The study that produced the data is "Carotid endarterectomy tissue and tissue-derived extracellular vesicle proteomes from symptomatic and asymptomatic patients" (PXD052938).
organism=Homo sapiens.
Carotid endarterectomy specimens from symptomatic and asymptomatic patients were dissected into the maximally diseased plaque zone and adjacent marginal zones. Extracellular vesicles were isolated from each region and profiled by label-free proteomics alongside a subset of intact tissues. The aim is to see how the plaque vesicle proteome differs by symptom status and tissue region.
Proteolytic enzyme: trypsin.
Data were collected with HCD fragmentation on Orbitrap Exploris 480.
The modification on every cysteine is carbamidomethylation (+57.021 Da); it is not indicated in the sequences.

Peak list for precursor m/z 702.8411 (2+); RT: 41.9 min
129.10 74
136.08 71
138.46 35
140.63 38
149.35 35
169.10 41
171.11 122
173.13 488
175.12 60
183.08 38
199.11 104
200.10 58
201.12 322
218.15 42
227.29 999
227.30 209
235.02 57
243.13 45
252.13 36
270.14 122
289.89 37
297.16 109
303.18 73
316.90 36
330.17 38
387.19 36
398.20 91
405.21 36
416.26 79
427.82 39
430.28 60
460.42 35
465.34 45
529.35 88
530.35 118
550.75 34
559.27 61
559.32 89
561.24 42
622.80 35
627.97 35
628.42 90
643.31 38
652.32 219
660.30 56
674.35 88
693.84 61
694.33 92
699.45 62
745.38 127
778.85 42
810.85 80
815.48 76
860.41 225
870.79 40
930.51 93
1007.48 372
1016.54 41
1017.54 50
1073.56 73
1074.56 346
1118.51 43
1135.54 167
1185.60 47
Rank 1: TPAQFDADELRAA - 99%
PTMs: none | Error: -0.3 ppm | Backbone bonds with an ion: 10 of 12 | Source protein: Annexin A1 (ANXA1, P04083) | Observed mass: 1403.668 Da | Residues the ladder does not order: L10-R11
Peak labels: 171.11 a2 | 199.11 b2 | 252.13 b3-H2O | 270.14 b3 | 297.16 internal PAQ | 398.20 b4 | 430.28 y4 | 559.27 y10-H2O++ | 559.32 y5 | 622.80 b11++ | 643.31 y12-H2O++ | 652.32 y12++ | 660.30 b6 | 674.35 y6 | 693.84 parent-H2O++ | 694.33 parent-NH3++ | 745.38 y7 | 860.41 y8 | 1007.48 y9 | 1118.51 y10-NH3 | 1135.54 y10